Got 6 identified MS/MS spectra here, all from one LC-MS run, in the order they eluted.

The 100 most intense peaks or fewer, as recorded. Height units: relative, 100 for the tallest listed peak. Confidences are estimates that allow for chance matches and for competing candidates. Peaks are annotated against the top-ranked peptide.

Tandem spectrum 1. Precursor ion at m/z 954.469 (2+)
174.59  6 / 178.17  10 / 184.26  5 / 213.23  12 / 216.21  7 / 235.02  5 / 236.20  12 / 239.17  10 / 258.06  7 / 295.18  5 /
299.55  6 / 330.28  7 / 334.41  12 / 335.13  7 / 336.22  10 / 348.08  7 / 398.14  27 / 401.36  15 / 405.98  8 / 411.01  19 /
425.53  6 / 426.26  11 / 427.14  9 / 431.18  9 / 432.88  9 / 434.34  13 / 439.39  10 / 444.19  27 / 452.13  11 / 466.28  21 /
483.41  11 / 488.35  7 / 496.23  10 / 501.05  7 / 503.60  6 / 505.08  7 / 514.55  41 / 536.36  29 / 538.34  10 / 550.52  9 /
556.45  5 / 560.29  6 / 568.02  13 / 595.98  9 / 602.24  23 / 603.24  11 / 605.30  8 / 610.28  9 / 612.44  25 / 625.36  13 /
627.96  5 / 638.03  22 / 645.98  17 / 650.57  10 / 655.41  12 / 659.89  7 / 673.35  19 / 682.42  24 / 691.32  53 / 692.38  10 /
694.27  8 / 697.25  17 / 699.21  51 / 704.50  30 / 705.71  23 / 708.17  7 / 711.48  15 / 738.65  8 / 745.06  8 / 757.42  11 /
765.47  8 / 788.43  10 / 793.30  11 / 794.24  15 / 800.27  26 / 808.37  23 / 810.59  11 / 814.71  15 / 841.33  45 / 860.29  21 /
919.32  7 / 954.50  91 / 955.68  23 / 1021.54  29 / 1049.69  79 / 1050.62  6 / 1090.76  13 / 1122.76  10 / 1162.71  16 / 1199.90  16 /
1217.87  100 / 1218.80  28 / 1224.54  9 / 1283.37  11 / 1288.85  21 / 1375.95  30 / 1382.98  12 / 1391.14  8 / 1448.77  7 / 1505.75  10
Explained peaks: 258.06 (b3+) | 434.34 (a5+) | 444.19 (b5-H2O+) | 514.55 (y5+) | 602.24 (b7-H2O+) | 603.24 (b7-H2O+ M+1) | 673.35 (b8-H2O+) | 682.42 (y7+) | 691.32 (b8+) | 692.38 (b8+ M+1) | 788.43 (b9+) | 810.59 (y8+) | 841.33 (b10-H2O+) | 919.32 (y20++) | 1049.69 (y11+) | 1050.62 (y11+ M+1) | 1217.87 (y13+) | 1218.80 (y13+ M+1) | 1288.85 (y14+) | 1375.95 (y15+)
Likeliest peptide: ADAM[+15.9949]GASAPAPAAQPAPQAAK
Confidence in the match: very strong, 99%
Calculated mass: 1906.9207 Da; Intensity explained: 34%; Bond coverage: 10 of 20; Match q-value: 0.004; From protein: Dihydrolipoyllysine-residue succinyltransferase component of 2-oxoglutarate dehydrogenase complex (DR_0083, Q9RY67)

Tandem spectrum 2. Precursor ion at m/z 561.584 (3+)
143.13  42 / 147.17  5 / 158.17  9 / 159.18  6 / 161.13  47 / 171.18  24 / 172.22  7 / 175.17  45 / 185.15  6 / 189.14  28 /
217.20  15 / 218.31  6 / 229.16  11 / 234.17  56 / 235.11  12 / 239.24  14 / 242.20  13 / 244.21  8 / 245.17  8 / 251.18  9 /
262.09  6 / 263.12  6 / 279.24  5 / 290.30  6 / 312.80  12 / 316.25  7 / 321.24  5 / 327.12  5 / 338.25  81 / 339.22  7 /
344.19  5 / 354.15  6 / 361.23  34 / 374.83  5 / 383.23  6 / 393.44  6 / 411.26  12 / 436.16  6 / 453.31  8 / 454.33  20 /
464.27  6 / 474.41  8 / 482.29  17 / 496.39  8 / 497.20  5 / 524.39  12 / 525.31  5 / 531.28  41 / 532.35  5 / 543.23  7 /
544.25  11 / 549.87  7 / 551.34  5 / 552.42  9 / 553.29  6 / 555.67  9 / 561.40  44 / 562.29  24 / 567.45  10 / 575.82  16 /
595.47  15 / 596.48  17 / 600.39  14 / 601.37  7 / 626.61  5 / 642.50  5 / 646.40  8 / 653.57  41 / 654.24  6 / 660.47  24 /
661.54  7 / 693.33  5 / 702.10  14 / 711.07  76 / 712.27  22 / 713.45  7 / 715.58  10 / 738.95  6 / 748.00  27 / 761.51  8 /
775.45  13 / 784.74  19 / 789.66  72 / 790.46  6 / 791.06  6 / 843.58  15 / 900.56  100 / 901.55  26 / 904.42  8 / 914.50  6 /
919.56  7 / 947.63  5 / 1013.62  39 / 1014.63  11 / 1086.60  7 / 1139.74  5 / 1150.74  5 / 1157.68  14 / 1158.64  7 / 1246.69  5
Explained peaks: 158.17 (y1-NH3+) | 161.13 (a2+) | 171.18 (b2-H2O+) | 175.17 (y1+) | 189.14 (b2+) | 242.20 (b3-H2O+) | 321.24 (y2-NH3+) | 338.25 (y2+) | 453.31 (y3+) | 555.67 (precursor-H2O+++) | 575.82 (y10++) | 600.39 (y4+) | 601.37 (y4+ M+1) | 748.00 (y14++) | 900.56 (y8+) | 901.55 (y8+ M+1) | 1013.62 (y9+) | 1014.63 (y9+ M+1)
Likeliest peptide: STAGDTHLGGADFDYR
Confidence in the match: very strong, 99%
Calculated mass: 1681.7332 Da; Intensity explained: 32%; Bond coverage: 8 of 15; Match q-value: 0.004; From protein: Chaperone protein DnaK (dnaK, Q9RY23)

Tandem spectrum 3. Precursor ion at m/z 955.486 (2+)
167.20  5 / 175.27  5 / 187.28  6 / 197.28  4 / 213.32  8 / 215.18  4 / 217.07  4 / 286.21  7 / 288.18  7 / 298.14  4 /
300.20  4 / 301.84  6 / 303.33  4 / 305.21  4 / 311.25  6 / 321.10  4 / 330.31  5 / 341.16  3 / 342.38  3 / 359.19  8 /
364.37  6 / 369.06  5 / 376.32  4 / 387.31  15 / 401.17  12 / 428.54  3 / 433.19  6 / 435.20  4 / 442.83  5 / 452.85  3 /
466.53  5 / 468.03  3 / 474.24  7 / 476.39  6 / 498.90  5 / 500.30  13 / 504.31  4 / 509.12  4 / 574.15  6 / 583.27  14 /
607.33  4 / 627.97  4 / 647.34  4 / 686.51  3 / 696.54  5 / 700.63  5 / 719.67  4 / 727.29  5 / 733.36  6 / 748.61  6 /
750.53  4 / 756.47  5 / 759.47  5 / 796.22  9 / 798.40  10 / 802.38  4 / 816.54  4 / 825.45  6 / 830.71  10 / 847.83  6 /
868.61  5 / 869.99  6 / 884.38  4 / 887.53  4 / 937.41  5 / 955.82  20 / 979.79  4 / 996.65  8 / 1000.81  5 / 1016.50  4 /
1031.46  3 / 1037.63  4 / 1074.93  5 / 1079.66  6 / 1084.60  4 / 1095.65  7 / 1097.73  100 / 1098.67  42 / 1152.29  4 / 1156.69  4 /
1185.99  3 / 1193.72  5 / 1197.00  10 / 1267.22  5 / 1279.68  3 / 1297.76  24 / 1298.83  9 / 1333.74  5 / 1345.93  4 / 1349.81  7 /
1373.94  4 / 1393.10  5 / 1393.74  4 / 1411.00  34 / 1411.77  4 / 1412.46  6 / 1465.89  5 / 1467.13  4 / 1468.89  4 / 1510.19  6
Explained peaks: 175.27 (y1+) | 187.28 (a2+) | 197.28 (b2-H2O+) | 215.18 (b2+) | 303.33 (y2+) | 330.31 (b3+) | 401.17 (b4+) | 500.30 (b5+) | 504.31 (y4+) | 686.51 (a7+) | 696.54 (b7-H2O+) | 1079.66 (y9-H2O+) | 1097.73 (y9+) | 1098.67 (y9+ M+1) | 1197.00 (y10+) | 1279.68 (y11-H2O+) | 1297.76 (y11+) | 1298.83 (y11+ M+1) | 1411.00 (y12+)
Likeliest peptide: ITDAVITVPAYFDNSQR
Confidence in the match: very strong, 99%
Calculated mass: 1908.9581 Da; Intensity explained: 40%; Bond coverage: 10 of 16; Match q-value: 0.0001; From protein: Chaperone protein DnaK (dnaK, Q9RY23)

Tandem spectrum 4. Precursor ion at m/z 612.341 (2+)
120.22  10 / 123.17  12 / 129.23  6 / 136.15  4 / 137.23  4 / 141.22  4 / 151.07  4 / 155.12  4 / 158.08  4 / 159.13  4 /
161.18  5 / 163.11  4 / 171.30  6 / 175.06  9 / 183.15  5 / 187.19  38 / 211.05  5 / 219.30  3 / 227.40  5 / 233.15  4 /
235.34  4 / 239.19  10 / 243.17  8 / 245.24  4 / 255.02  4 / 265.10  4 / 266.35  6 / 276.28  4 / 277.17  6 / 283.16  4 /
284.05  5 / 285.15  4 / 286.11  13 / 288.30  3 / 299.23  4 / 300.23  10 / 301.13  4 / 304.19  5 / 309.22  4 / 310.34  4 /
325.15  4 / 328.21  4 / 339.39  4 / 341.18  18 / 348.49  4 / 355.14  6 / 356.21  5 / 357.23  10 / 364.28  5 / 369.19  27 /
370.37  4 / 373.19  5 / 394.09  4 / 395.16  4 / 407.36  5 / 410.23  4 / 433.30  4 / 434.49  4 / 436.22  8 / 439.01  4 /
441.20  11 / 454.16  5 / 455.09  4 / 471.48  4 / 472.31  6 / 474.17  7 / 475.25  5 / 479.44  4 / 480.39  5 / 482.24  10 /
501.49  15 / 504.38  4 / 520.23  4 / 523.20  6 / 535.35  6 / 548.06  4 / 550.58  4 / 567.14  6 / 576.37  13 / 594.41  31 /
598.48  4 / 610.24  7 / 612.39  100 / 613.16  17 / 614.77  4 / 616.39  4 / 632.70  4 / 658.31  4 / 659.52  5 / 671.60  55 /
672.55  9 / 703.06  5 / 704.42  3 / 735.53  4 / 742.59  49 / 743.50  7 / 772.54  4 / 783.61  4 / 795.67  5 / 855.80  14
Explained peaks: 155.12 (a2+) | 175.06 (y1+) | 183.15 (b2+) | 288.30 (y2+) | 341.18 (a4+) | 369.19 (b4+) | 482.24 (b5+) | 501.49 (y4+) | 535.35 (b6-H2O+) | 610.24 (b7+) | 671.60 (y6+) | 672.55 (y6+ M+1) | 742.59 (y7+) | 743.50 (y7+ M+1) | 855.80 (y8+)
Likeliest peptide: [-17.0265]-QAGEIAGLNVLR
Confidence in the match: very strong, 99%
Calculated mass: 1222.6670 Da; Intensity explained: 28%; Bond coverage: 8 of 11; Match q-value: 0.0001; From protein: Chaperone protein DnaK (dnaK, Q9RY23)

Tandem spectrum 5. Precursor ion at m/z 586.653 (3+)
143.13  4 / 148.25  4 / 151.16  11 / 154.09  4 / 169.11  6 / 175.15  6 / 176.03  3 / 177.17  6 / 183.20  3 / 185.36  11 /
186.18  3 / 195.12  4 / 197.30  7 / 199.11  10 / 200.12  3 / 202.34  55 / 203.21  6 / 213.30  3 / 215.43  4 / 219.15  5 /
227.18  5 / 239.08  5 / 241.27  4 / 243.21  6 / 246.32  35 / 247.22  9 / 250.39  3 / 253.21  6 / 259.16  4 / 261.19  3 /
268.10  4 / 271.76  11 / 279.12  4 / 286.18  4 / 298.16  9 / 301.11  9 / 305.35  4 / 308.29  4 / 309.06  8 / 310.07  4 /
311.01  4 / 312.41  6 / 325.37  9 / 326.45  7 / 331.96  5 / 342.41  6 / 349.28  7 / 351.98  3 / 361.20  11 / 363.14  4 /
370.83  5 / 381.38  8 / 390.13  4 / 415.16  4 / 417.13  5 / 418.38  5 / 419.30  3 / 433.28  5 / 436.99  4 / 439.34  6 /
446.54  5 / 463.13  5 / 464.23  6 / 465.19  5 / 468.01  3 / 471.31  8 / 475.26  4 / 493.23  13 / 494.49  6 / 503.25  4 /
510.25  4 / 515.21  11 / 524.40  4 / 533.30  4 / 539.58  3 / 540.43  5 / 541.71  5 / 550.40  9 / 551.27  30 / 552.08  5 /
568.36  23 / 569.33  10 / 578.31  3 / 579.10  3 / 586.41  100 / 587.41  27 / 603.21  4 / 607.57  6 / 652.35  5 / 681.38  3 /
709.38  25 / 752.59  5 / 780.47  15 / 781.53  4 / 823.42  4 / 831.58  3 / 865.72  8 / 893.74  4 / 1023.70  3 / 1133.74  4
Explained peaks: 175.15 (y1+) | 227.18 (b2+) | 298.16 (b3+) | 361.20 (y3+) | 433.28 (b8++) | 494.49 (b5+) | 524.40 (y4+) | 607.57 (b6+) | 652.35 (y5+) | 709.38 (y6+) | 780.47 (y7+) | 781.53 (y7+ M+1) | 865.72 (b8+)
Likeliest peptide: IIAPVIEELAGQYEGR
Confidence in the match: very strong, 99%
Calculated mass: 1756.9359 Da; Intensity explained: 14%; Bond coverage: 11 of 15; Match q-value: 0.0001; From protein: Thioredoxin (DR_0944, Q9RVS8)

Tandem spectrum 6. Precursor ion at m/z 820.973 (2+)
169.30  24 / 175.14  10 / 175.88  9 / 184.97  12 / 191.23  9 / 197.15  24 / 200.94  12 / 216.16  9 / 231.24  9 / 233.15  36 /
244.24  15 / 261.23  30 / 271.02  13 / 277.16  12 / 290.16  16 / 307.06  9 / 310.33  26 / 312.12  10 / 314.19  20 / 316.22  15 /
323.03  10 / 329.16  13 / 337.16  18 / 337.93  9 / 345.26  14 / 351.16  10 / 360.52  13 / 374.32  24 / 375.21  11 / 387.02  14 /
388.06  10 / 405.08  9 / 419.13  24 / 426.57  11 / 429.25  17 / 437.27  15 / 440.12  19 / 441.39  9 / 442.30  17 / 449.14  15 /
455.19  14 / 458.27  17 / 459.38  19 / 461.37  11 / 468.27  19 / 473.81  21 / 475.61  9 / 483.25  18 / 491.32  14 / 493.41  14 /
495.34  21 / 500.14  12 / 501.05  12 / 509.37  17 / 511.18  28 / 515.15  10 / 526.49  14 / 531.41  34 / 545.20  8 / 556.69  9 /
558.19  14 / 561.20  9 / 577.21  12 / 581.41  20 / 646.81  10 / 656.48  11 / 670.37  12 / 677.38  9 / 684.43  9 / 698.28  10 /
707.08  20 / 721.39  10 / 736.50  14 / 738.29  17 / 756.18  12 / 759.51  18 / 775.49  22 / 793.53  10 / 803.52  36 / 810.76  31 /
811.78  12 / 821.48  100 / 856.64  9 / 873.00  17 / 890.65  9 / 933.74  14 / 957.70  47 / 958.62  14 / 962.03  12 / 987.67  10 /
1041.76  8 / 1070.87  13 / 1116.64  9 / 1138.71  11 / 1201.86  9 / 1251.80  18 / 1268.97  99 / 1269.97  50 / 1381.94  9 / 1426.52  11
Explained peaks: 175.14 (y1+) | 184.97 (b2+) | 442.30 (b4+) | 458.27 (y4+) | 656.48 (y6+) | 684.43 (b6+) | 736.50 (y7-NH3+) | 793.53 (y8-NH3+) | 810.76 (y8+) | 811.78 (y8+ M+1) | 957.70 (y9+) | 958.62 (y9+ M+1) | 1070.87 (y10+)
Likeliest peptide: LAQEEIFGPVVAVLR
Confidence in the match: strong, 90%
Calculated mass: 1639.9297 Da; Intensity explained: 13%; Bond coverage: 8 of 14; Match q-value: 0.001; From protein: L-glutamate gamma-semialdehyde dehydrogenase (DR_0813, Q9RW56)

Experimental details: Cleavage enzyme: trypsin. Peptides were fragmented with HCD. Fragment tolerance: 0.5 m/z.